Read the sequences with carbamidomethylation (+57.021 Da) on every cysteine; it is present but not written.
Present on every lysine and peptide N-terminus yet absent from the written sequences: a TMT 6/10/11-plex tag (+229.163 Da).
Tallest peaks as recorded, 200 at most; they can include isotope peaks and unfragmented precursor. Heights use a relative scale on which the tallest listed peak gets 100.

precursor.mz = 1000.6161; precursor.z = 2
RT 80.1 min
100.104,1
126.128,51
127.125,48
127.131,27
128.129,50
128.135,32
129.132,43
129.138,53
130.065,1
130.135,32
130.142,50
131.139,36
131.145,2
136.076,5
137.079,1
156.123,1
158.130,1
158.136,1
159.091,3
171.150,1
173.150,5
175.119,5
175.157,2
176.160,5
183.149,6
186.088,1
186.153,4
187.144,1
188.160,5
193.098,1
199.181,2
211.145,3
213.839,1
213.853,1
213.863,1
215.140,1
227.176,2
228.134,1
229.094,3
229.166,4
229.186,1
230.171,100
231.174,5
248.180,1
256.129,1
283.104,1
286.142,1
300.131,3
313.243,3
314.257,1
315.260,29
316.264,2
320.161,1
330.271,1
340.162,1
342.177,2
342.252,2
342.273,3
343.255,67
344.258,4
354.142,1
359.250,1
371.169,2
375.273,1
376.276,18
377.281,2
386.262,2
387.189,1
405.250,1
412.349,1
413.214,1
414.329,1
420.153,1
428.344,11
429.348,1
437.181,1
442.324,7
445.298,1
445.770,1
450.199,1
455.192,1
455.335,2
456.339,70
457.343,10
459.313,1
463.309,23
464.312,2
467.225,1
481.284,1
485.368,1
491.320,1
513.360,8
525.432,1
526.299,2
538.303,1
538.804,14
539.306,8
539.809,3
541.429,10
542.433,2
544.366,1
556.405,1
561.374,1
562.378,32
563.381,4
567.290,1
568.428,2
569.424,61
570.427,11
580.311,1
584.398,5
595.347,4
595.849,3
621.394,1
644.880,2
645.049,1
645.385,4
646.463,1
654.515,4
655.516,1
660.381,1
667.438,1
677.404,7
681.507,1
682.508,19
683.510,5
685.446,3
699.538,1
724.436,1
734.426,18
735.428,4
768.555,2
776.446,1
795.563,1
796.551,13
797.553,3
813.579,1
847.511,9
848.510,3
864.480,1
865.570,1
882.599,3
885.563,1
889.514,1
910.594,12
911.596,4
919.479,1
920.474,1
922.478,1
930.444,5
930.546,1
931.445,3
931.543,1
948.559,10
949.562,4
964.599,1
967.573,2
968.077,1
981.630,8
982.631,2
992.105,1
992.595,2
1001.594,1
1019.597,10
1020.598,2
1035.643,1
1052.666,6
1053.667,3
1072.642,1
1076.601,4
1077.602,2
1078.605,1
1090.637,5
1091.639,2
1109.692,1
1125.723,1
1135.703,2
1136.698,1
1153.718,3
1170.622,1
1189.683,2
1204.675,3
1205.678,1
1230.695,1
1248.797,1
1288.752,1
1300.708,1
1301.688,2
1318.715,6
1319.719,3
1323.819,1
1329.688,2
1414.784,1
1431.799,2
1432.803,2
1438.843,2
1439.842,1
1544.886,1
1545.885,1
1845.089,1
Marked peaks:
reporter ion	126.128
reporter ion	127.125
reporter ion	127.131
reporter ion	128.129
reporter ion	128.135
reporter ion	129.132
reporter ion	129.138
reporter ion	130.135
reporter ion	130.142
reporter ion	131.139
reporter ion	131.145
internal NA	186.088
internal TL-CO	187.144
internal LL-CO	199.181
internal TL	215.140
internal LL	227.176
internal IN	228.134
internal NN	229.094
whole tag	230.171
whole tag 13C	231.174
internal LGD	286.142
internal NNA	300.131
a1	315.260
a1 13C	316.264
internal INN	342.177
b1	343.255
b1 13C	344.258
y1-NH3	359.250
internal NNAA	371.169
y1	376.276
y1 13C	377.281
internal TLGD	387.189
internal INNA	413.214
a2	428.344
a2 13C	429.348
y2-H2O	445.298
b2	456.339
b2 13C	457.343
y2	463.309
y2 13C	464.312
a3	541.429
a3 13C	542.433
y3-H2O	544.366
y3	562.378
y3 13C	563.381
b3	569.424
b3 13C	570.427
a4	654.515
a4 13C	655.516
y4-NH3	660.381
y4	677.404
b4	682.508
b4 13C	683.510
y5	734.426
y5 13C	735.428
a5	768.555
b5	796.551
b5 13C	797.553
y6	847.511
y6 13C	848.510
a6	882.599
b6	910.594
b6 13C	911.596
y7-H2O	930.546
y7-H2O 13C	931.543
y7	948.559
y7 13C	949.562
b7-NH3	964.599
b7	981.630
b7 13C	982.631
p-NH3^2	992.105
y8	1019.597
y8 13C	1020.598
b8-NH3	1035.643
b8	1052.666
b8 13C	1053.667
y9	1090.637
y9 13C	1091.639
a9	1125.723
b9-H2O	1135.703
b9-H2O 13C	1136.698
b9	1153.718
y10	1204.675
y10 13C	1205.678
b10-H2O	1248.797
y11-H2O	1300.708
y11-NH3	1301.688
y11	1318.715
y11 13C	1319.719
b11	1323.819
y12-NH3	1414.784
y12	1431.799
y12 13C	1432.803
b12	1438.843
b12 13C	1439.842
y13	1544.886
y13 13C	1545.885
Rank 1: LLLINNAATLGDVSK
Match confidence: 99%
Modifications: only the fixed ones | Formula: C84[13C]8H160N20[15N]2O26 | Precursor mass error: +4.7 ppm | Bonds covered: 14 of 14 | Taxon: Mus musculus | Residues the ladder does not order: none

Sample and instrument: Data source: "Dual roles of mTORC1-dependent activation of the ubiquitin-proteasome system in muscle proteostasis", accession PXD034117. The sample was obtained from Mus musculus. Recorded for this sample: material: skeletal muscle. The protein sample was treated with trypsin for digestion. Mass spectrometer used: Q Exactive HF.